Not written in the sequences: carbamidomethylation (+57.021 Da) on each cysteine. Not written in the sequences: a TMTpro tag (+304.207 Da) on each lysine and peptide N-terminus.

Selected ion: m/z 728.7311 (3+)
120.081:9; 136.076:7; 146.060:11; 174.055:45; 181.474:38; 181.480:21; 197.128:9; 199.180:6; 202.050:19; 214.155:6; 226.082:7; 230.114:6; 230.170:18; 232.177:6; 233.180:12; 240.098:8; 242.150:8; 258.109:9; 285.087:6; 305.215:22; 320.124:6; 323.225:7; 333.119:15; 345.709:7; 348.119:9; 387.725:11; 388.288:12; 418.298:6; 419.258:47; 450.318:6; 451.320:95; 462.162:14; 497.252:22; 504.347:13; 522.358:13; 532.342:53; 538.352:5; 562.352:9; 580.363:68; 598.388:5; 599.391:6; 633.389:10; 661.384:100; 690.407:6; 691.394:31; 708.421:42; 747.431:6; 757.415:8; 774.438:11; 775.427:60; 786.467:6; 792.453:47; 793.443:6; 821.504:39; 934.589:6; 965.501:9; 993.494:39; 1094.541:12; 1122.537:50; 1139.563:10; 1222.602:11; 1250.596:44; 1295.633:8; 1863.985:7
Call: NLENW[+31.9898]EQILQEK
Confidence: 0.90
Alternative assignments: none found
Elemental formula: C84[13C]14H156N20[15N]4O31 | Calculated mass: 2183.1719 Da | Matched intensity: 68% | Cleavages seen: 11 of 11 | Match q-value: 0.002 | Neutral mass: 2183.171 Da
Interpreted peaks:
m/z 214.155: int(QI-CO)
m/z 230.114: int(EQ-CO)
m/z 240.098: int(EQ-H2O)
m/z 242.150: int(QI)
m/z 258.109: int(EQ)
m/z 305.215: tag ion
m/z 320.124: int(W[+31.9898]E-CO)
m/z 333.119: int(NW[+31.9898])
m/z 345.709: y3-H2O++
m/z 348.119: int(W[+31.9898]E)
m/z 419.258: b1
m/z 451.320: y1
m/z 462.162: int(ENW[+31.9898])
m/z 504.347: a2
m/z 532.342: b2
m/z 562.352: y2-H2O
m/z 580.363: y2
m/z 633.389: a3
m/z 661.384: b3
m/z 690.407: y3-H2O
m/z 691.394: y3-NH3
m/z 708.421: y3
m/z 747.431: a4
m/z 757.415: b4-H2O
m/z 775.427: b4
m/z 821.504: y4
m/z 934.589: y5
m/z 965.501: a5
m/z 993.494: b5
m/z 1094.541: a6
m/z 1122.537: b6
m/z 1222.602: a7
m/z 1250.596: b7

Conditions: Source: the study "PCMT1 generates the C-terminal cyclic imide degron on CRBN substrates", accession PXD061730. The study's record names Homo sapiens and Mus musculus. Experimental condition: run type: fraction series; material: hippocampus; tmt channels: wild type and Crbn knockout mice (4 each); fraction: 10. Proteolytic enzyme: trypsin. The peptide ions were fragmented by HCD; the mass spectrometer was Orbitrap Eclipse.